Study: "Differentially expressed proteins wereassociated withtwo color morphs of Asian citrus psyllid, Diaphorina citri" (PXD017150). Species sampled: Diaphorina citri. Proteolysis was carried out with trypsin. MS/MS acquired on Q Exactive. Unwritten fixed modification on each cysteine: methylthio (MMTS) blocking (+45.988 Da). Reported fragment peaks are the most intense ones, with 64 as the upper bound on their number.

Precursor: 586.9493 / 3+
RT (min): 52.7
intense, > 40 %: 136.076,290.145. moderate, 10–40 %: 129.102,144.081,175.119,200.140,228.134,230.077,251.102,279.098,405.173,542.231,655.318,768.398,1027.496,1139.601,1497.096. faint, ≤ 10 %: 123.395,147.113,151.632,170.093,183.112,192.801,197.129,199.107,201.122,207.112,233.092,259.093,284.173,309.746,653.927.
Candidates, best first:
* YDNINLEEIIHN[Deamidated]DR, probability 99%
Mods: deamidation on N12
Mass error: +2.3 ppm
Matched intensity: 69%
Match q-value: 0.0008
Protein match: Chemosensory protein 4 (CSP4, A0A7T3R153)
Protein positions: 52-65
Observed mass: 1757.826 Da
Order taken from the database: Y1-D2, N3-E8
Fragment ions: [(136.076, "imm. Y"), (290.145, "y2"), (200.140, "internal NI-CO"), (279.098, "b2"), (405.173, "y3"), (542.231, "y4"), (175.119, "y1"), (655.318, "y5"), (228.134, "internal NI"), (768.398, "y6"), (230.077, "internal DN"), (251.102, "a2"), (259.093, "internal EE")]